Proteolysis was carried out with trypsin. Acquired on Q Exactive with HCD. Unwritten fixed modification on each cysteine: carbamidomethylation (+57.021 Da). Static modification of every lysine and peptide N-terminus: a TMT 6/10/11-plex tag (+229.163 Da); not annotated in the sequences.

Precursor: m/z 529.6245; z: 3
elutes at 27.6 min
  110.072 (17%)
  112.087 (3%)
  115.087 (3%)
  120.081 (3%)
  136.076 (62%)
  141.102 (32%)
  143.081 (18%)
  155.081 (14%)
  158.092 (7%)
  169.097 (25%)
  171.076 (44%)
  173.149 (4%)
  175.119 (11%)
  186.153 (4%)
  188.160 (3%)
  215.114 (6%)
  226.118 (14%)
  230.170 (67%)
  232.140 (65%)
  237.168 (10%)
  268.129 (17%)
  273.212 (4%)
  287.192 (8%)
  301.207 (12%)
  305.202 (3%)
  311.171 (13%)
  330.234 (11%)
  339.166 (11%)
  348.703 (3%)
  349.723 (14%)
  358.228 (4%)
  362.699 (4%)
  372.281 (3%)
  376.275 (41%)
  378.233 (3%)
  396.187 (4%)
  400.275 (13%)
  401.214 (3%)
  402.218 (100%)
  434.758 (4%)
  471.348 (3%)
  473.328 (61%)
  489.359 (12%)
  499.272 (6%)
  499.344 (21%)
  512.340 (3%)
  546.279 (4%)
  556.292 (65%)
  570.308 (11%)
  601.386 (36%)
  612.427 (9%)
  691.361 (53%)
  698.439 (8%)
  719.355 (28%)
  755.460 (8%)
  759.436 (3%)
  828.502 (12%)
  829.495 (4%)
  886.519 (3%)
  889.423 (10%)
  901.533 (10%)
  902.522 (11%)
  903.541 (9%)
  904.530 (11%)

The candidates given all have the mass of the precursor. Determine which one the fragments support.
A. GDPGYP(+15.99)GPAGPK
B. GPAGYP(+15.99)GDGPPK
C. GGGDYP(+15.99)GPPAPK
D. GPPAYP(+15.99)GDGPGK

A

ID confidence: 90%
Fragment assignments: 136.076 = imm(Y) | 141.102 = int(PA-CO) | 143.081 = int(P(+15.99)G-CO) | 155.081 = int(PG) | 169.097 = int(PA) | 171.076 = int(P(+15.99)G) | 226.118 = int(GPA) | 230.170 = whole tag | 237.168 = y2++ | 268.129 = int(P(+15.99)GP) | 287.192 = b1 | 339.166 = int(P(+15.99)GPA) | 349.723 = y5++ | 376.275 = y1 | 378.233 = y6++ | 396.187 = int(P(+15.99)GPAG) | 402.218 = b2 | 434.758 = y7++ | 473.328 = y2 | 499.272 = b3 | 512.340 = y3-H2O | 556.292 = b4 | 601.386 = y4 | 691.361 = a5 | 698.439 = y5 | 719.355 = b5 | 755.460 = y6 | 889.423 = b7